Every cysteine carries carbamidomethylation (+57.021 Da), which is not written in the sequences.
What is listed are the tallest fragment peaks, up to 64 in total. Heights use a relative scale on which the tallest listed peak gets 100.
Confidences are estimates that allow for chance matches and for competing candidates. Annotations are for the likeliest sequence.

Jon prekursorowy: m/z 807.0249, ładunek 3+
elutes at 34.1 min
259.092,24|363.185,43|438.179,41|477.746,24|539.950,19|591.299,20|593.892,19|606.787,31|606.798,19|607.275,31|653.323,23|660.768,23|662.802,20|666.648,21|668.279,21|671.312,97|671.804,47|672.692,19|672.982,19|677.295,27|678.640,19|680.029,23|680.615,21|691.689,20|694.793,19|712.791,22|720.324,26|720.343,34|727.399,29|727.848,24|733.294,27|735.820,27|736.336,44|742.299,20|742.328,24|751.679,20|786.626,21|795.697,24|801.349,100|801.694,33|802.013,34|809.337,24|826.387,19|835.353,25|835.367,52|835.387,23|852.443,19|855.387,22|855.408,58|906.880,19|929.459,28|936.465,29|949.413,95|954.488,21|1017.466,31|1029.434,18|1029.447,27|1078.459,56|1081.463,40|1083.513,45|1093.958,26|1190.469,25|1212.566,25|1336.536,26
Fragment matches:
- 363.19: y3
- 591.30: y5
- 720.34: y6
- 835.37: y7
- 949.41: y8
- 1078.46: y9
- 1336.54: y11
- 733.29: y12 2+
- 1081.46: y18 2+
- 742.33: b6
- 855.41: b7
- 954.49: b8
- 477.75: b8 2+
- 1083.51: b9
- 1212.57: b10
- 606.79: b10 2+
- 671.31: b11 2+
- 735.82: b12 2+
- 1190.47: y10-NH3
- 936.47: b8-H2O
- 662.80: b11-NH3 2+
- 801.35: p-NH3 3+
- 259.09: EE internal
Hits: {"EKPEEEIVEEEENDEDIESK": "99%"}
Elemental formula: C99H155N23O47; Calculated mass: 2418.0446 Da; Precursor error: +3.4 ppm; Share of listed intensity explained: 48%; Bonds covered: 12 of 19; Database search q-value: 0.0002; From protein: 30S ribosomal protein S7 (NEF87_001569, A0ABY6HS41); Location: 7-26; Taxon: Candidatus Lokiarchaeum; Observed mass: 2418.053 Da

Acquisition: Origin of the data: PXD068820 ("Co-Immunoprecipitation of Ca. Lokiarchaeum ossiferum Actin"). The material is from Candidatus Lokiarchaeum ossiferum. Experimental condition: material: formaldehyde-crosslinked cell lysate; treatment: IgG beads (control); extract: immunoprecipitation, on-bead digest. enzyme=trypsin. MS/MS acquired on timsTOF HT.